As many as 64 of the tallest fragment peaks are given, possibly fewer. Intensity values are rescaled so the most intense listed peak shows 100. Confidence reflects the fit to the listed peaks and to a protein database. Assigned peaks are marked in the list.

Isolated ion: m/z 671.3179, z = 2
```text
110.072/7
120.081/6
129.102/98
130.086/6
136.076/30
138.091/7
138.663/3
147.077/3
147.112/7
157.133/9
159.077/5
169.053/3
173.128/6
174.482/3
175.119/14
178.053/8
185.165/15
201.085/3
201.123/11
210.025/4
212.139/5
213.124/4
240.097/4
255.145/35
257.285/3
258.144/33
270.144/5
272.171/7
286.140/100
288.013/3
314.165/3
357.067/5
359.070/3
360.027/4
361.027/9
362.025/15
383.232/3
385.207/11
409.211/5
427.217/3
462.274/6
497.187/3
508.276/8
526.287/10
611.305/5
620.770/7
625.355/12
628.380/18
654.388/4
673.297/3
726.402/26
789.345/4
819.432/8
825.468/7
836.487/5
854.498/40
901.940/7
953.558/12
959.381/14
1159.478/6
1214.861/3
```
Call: unknown

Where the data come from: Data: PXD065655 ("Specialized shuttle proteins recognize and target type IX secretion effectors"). The sample is from Flavobacterium johnsoniae. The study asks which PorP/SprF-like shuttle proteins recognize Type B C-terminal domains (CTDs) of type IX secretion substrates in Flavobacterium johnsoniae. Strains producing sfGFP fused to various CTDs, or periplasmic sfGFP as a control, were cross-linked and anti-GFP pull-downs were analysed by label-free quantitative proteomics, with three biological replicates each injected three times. Proteolytic enzyme: trypsin. MS instrument: Q Exactive Plus. Peaks come from MaxQuant's processed lists, in which most multiply charged fragments are given as 1+.